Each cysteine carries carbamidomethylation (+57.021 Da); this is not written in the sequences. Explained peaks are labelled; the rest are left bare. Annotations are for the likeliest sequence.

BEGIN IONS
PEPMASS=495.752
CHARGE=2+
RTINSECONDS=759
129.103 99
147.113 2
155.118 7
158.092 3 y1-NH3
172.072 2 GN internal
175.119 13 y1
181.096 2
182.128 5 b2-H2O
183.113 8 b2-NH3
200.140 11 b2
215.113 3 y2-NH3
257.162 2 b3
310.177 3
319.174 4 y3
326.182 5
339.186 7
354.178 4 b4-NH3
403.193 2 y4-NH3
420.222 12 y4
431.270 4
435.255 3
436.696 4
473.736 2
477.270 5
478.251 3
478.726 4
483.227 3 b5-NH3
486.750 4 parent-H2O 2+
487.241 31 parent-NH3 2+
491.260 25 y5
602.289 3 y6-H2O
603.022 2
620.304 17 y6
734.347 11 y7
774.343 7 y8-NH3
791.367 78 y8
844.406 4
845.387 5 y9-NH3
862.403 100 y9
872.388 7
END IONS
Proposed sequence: KAGNEATSGR
Probability correct: 0.99
Modified residues: none; Chemical formula: C38H67N15O16; Calculated monoisotopic mass: 989.4890 Da; Share of listed intensity explained: 68%; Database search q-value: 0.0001; Order not fixed by the main ion series: S8-G9

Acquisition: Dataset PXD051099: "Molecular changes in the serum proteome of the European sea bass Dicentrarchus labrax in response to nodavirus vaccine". The specimen is from Dicentrarchus labrax. The sample: material: blood serum. Protease for the digest: trypsin. The data come from Orbitrap Exploris 480.